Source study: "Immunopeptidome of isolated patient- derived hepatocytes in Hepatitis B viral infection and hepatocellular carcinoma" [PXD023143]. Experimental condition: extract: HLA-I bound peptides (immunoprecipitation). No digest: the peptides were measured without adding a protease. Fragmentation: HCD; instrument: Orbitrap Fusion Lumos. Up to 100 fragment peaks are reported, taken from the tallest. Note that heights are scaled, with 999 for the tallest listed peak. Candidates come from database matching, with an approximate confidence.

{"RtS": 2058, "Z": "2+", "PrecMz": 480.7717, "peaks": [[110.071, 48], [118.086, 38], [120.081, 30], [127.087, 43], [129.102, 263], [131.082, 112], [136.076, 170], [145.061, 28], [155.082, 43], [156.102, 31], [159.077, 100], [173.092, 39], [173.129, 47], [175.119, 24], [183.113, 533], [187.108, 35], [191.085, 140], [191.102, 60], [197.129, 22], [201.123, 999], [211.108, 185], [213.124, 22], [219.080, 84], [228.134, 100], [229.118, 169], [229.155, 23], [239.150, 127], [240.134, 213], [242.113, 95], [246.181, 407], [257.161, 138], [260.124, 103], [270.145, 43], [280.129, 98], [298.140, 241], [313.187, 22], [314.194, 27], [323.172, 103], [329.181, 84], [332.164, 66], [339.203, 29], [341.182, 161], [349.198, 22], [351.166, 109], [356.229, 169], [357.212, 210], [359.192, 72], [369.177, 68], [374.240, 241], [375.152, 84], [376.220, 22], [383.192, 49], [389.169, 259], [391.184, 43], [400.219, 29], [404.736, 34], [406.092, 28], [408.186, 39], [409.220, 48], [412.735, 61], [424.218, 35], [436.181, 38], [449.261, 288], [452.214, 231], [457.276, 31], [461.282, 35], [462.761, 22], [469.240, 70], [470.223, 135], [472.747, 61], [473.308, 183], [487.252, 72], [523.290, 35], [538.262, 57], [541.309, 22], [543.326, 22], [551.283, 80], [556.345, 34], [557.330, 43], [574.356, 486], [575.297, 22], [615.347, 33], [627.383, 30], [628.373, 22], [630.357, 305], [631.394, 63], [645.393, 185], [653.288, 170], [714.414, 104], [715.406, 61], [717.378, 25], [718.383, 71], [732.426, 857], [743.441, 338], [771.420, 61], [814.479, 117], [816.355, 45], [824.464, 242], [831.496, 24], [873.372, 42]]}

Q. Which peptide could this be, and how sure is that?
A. EVSATVQKV
Certainty: secure, 99%
Competing matches: nothing close

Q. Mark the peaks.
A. 118.09 = y1 | 131.08 = int. SA-CO | 155.08 = int. AT-H2O | 159.08 = int. SA | 173.09 = int. AT | 187.11 = int. VS | 201.12 = a2 | 211.11 = b2-H2O | 228.13 = int. VQ | 229.12 = b2 | 229.16 = y2-NH3 | 242.11 = int. SAT-H2O | 246.18 = y2 | 257.16 = int. QK | 260.12 = int. SAT | 298.14 = b3-H2O | 314.19 = y6-H2O 2+ | 329.18 = int. TVQ | 356.23 = y3-H2O | 357.21 = y3-NH3 | 359.19 = int. VSAT | 369.18 = b4-H2O | 374.24 = y3 | 400.22 = int. ATVQ | 457.28 = int. TVQK | 470.22 = b5-H2O | 473.31 = y4 | 556.35 = y5-H2O | 557.33 = y5-NH3 | 574.36 = y5 | 627.38 = y6-H2O | 628.37 = y6-NH3 | 645.39 = y6 | 714.41 = y7-H2O | 715.41 = y7-NH3 | 732.43 = y7 | 831.50 = y8

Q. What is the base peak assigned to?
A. You are looking at a2 at m/z 201.123, which corresponds to the first 2 residues (EV), charge 1+, minus CO.

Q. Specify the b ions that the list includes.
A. b2.

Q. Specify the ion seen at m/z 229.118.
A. m/z 229.118 corresponds to b2, i.e. the first 2 residues (EV), charge 1+.

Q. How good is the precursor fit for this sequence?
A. The error is +0.1 ppm relative to the theoretical m/z of 480.7717.